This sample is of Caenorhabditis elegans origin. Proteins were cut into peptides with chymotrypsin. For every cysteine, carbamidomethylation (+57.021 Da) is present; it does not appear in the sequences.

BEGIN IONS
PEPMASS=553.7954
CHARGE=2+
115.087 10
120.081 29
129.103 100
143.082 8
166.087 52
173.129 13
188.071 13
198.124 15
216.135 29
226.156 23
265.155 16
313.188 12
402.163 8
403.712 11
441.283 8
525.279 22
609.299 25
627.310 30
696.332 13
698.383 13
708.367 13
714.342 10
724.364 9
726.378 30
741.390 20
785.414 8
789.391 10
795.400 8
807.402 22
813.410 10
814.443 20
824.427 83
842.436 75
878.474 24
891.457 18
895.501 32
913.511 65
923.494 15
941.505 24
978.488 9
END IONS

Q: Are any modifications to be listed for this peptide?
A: No, nothing to report.

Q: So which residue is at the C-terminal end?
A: F, phenylalanine.

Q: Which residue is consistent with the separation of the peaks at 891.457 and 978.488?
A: The gap comes to 87.031. The residue that fits is serine (S), residue mass 87.032.

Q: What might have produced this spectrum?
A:
1. KSPKGENTVF, very high, 99%

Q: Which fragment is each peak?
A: 166.087 y1, 265.155 y2, 891.457 y8, 978.488 y9, 216.135 b2, 313.188 b3, 441.283 b4, 741.390 b7, 842.436 b8, 941.505 b9, 198.124 b2-H2O, 724.364 b7-NH3, 824.427 b8-H2O, 923.494 b9-H2O, 814.443 a8, 913.511 a9, 226.156 PK internal, 402.163 GENT internal, 627.310 PKGENT internal, 120.081 imm F

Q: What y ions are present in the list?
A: y1, y2, y8 and y9.

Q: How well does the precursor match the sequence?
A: The error is -0.5 ppm, given a calculated m/z of 553.7957.

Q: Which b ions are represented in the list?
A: b2, b3, b4, b7, b8 and b9.